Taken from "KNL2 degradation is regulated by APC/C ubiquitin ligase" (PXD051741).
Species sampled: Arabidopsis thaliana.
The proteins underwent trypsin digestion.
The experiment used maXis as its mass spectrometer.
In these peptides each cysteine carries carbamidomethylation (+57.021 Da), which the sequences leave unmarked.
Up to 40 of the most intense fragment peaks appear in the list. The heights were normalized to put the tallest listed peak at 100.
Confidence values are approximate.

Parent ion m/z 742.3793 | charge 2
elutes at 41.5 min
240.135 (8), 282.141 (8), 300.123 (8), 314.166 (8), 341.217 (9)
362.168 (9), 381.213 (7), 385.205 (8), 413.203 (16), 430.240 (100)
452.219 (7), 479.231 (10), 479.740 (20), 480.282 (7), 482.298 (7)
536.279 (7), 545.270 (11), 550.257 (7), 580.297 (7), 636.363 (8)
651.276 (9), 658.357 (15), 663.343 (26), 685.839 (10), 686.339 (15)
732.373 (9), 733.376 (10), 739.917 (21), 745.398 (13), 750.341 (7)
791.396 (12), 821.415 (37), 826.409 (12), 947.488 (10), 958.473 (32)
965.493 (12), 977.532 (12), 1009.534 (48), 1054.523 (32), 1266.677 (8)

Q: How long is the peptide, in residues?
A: Residue count: 13.

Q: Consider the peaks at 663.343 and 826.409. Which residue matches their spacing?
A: They sit 163.066 apart, and that matches tyrosine (Y) (residue mass 163.063).

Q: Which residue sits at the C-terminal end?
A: R, arginine.

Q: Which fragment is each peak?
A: 430.240 y4, 545.270 y5 +D, 658.357 y6 +I, 821.415 y7 +Y, 958.473 y8 +H, 479.740 y8^2, 536.279 y9^2 +L, 685.839 y12^2 +PDS, 413.203 b4, 663.343 b6 +LH, 826.409 b7 +Y, 1054.523 b9 +ID, 385.205 a4, 733.376 prec-H2O^2, 686.339 y12^2 iso1

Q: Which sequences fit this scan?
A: LPDSLHYIDPTGR
Conf.: almost certain, 99%

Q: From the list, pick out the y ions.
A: y4, y5, y6, y7, y8, y9 and y12.